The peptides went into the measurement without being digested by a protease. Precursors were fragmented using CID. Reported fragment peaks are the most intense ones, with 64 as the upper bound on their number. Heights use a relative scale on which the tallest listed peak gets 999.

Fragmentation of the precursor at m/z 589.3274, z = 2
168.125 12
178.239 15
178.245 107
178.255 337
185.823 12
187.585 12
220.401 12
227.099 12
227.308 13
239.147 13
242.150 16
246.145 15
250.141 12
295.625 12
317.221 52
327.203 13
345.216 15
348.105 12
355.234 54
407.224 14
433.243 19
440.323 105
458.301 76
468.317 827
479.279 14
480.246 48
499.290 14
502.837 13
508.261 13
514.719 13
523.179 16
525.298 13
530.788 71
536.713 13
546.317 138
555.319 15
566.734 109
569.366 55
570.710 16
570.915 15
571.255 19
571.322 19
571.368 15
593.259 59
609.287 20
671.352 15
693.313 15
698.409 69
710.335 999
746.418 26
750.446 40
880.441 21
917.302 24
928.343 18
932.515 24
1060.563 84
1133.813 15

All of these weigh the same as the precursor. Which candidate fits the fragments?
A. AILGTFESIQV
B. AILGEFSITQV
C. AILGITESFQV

C.

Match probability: 0.99
Peak annotations: y2 = 246.145, y4 = 480.246, y5 = 609.287, y6 = 710.335, y8 = 880.441, b4 = 355.234, b5 = 468.317, b6 = 569.366, b7 = 698.409, b9 = 932.515, b10 = 1060.563, y6-17 = 693.313, a5 = 440.323